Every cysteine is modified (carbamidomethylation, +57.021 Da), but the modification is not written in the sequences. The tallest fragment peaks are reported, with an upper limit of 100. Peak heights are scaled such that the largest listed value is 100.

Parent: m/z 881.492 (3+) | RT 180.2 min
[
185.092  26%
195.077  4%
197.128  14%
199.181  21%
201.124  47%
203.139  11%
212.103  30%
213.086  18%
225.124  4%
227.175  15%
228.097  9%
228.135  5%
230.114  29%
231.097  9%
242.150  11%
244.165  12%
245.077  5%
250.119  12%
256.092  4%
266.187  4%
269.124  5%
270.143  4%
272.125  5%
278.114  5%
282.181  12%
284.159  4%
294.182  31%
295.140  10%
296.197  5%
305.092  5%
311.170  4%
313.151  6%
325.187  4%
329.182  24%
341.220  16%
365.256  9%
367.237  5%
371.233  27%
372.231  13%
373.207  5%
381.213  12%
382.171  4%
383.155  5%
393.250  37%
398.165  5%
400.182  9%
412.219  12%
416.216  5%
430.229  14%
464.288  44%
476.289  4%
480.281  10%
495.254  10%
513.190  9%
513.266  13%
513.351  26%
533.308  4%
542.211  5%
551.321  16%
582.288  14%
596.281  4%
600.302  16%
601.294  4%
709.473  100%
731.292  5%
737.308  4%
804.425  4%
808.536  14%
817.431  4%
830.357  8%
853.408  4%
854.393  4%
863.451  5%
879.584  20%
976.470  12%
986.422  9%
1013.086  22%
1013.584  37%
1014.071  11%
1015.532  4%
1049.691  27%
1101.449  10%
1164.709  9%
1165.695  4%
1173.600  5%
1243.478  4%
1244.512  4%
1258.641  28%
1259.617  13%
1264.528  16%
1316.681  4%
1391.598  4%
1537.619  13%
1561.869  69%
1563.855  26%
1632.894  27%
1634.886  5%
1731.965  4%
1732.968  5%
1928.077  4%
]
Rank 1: SLQTTSPPVVAPGNEN[+0.9840]GLAVPVPLRK - 0.99
Mods: deamidation on N16; Calculated mass: 2641.4439 Da; Share of listed intensity explained: 51%; Protein match: Serine/threonine-protein kinase 10 (STK10, O94804); Protein's organism: Homo sapiens; Precursor neutral mass: 2641.454 Da
Fragment matches:
- b(2), 201.124
- int GLA, 242.150
- int PGN, 269.124
- int PPV, 294.182
- int PVV, 296.197
- b(3)-H2O, 311.170
- int VAPG, 325.187
- b(3), 329.182
- int GLAV, 341.220
- int SPPV, 381.213
- int PPVV, 393.250
- int PGNE, 398.165
- b(4)-H2O, 412.219
- b(4), 430.229
- int PPVVA, 464.288
- b(5)-H2O, 513.266
- y(4), 513.351
- b(6)-H2O, 600.302
- b(6)-NH3, 601.294
- y(6), 709.473
- y(7), 808.536
- y(8), 879.584
- y(20)²⁺, 1013.086
- y(20)²⁺ isotope, 1013.584
- y(10), 1049.691
- y(11), 1164.709
- y(15), 1561.869
- y(16), 1632.894
- y(17), 1731.965
- y(17) isotope, 1732.968
- y(19), 1928.077

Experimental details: Species of origin: Homo sapiens. Digestion of the proteins employed trypsin. Note that fragmentation was by HCD.